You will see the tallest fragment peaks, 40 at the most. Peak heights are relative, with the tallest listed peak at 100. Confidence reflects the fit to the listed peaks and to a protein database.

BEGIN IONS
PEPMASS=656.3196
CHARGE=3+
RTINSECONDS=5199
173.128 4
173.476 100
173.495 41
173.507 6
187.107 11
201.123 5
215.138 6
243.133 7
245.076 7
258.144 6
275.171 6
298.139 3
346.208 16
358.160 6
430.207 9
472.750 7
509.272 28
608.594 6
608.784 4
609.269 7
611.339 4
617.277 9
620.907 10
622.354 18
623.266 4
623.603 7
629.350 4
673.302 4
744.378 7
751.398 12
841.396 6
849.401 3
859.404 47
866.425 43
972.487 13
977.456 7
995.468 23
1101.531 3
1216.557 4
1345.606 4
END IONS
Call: LEK(+58.01)SIDDLEDELYAQK
Confidence: 70%
Neutral mass: 1965.937 Da
Matched peaks:
| m/z | ion |
|---|---|
| 859.40 | b7 |
| 866.43 | y7 |
| 509.27 | y4 |
| 995.47 | y8 |
| 622.35 | y5 |
| 346.21 | y3 |
| 972.49 | b8 |
| 751.40 | y6 |
| 430.21 | b7^2+ |
| 744.38 | b6 |
| 977.46 | y8-H2O |
| 243.13 | b2 |
| 245.08 | int(ED) |
| 275.17 | y2 |
| 358.16 | int(DLE) |
| 841.40 | b7-H2O |
| 215.14 | a2 |
| 258.14 | y2-NH3 |
| 201.12 | int(SI) |
| 608.78 | b10^2+ |
| 1345.61 | b11 |
| 173.13 | int(SI-CO) |
| 629.35 | b5 |
| 1216.56 | b10 |
| 611.34 | b5-H2O |
| 673.30 | b11^2+ |
| 1101.53 | b9 |
| 849.40 | y7-NH3 |

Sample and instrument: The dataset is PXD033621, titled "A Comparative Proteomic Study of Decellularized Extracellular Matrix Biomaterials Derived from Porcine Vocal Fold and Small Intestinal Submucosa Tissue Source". Material from Sus scrofa was analysed. Conditions of this sample: material: vocal fold; treatment: native (not decellularized). Digested with trypsin. Instrument of acquisition: Orbitrap Fusion.